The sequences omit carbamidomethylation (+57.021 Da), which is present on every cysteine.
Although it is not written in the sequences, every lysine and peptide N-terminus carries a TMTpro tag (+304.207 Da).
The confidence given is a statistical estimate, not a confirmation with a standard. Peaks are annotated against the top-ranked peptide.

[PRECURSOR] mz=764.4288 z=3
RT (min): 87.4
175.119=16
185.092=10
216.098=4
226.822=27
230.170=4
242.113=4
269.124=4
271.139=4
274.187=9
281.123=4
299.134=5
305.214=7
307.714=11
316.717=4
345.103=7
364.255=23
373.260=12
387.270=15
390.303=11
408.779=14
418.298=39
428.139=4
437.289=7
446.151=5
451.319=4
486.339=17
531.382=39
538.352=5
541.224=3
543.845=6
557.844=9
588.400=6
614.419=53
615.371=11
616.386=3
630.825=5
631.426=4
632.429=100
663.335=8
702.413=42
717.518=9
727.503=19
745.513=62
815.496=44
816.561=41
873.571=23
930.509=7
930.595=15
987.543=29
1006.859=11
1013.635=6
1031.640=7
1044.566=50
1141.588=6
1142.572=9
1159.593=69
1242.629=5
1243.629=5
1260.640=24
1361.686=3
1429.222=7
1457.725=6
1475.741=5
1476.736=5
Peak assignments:
- y1, 175.12
- y2, 274.19
- y3, 387.27
- y4, 486.34
- y6, 702.41
- y7, 815.50
- y9, 987.54
- y10, 1044.57
- y11, 1159.59
- y12, 1260.64
- y12²⁺, 630.83
- y13, 1361.69
- y15, 1475.74
- b1, 418.30
- b2, 531.38
- b3, 632.43
- b4, 745.51
- b6, 873.57
- b7, 930.60
- b8, 1031.64
- y11-H2O, 1141.59
- y11-NH3, 1142.57
- y12-H2O, 1242.63
- y15-H2O, 1457.73
- b3-H2O, 614.42
- b4-H2O, 727.50
- b8-H2O, 1013.64
- a1, 390.30
- a4, 717.52
- int. GGT, 216.10
- int. N[+0.9840]GGD, 345.10
- intact tag, 305.21
- y12-H2O isotope, 1243.63
- y15 isotope, 1476.74
Best hit: LLTLAGGTTN[+0.9840]GGDLSEVLVR
ID confidence: tentative, 50%
Other candidates: LITLAGGTTN[+0.9840]GGDLSEVIVR [tentative, 50%]
Leucine and isoleucine cannot be told apart here.

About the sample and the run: Enzyme used for proteolysis: trypsin. Data were collected on Orbitrap Fusion Lumos.